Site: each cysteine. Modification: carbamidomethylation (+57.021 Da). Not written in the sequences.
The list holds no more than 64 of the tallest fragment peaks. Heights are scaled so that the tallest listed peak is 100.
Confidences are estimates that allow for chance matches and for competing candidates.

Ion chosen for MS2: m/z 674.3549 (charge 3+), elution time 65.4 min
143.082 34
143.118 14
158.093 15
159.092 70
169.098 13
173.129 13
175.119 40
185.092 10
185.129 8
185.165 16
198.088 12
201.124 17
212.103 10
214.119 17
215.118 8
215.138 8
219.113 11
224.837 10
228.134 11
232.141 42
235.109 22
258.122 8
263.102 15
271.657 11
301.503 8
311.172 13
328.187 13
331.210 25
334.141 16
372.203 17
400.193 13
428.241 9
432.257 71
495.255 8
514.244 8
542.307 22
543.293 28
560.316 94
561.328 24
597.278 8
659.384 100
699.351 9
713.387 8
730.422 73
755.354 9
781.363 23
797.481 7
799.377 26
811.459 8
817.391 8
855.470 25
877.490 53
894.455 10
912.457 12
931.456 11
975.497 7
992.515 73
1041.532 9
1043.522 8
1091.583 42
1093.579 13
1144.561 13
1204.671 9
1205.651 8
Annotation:
ion	m/z
b2	143.082
y1-NH3	158.093
imm. W	159.092
int. TV-CO	173.129
y1	175.119
int. TV	201.124
b3	214.119
int. TI	215.138
int. FA	219.113
int. VQ	228.134
y2	232.141
int. DF-CO	235.109
int. AW	258.122
int. DF	263.102
y5-H2O^2	271.657
int. IVD	328.187
y3	331.210
int. DFA	334.141
y4	432.257
b6	514.244
y5-H2O	542.307
y5-NH3	543.293
y5	560.316
b7-H2O	597.278
y6	659.384
y7	730.422
b9-H2O	799.377
b9	817.391
y8	877.490
b10-H2O	912.457
y9	992.515
y10	1091.583
b12	1144.561
y11	1204.671
Suggested sequence: AAAWGGTTTIVDFAVQTVGR (99%)
Mods: none | Elemental formula: C90H141N25O28 | Precursor mass error: +2.5 ppm | Share of listed intensity explained: 75% | Cleavages seen: 14 of 19 | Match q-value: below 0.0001 | Residues whose order the peaks leave open: W4-G6

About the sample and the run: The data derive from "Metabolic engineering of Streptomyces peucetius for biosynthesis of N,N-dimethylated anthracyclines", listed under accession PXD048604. Species of origin: Streptomyces peucetius subsp. caesius. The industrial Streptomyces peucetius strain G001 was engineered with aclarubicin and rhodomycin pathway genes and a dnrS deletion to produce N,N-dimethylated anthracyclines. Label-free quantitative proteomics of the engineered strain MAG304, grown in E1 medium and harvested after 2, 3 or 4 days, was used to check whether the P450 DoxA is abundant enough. Cleaved with trypsin. Mass spectrometer Q Exactive HF, fragmentation HCD.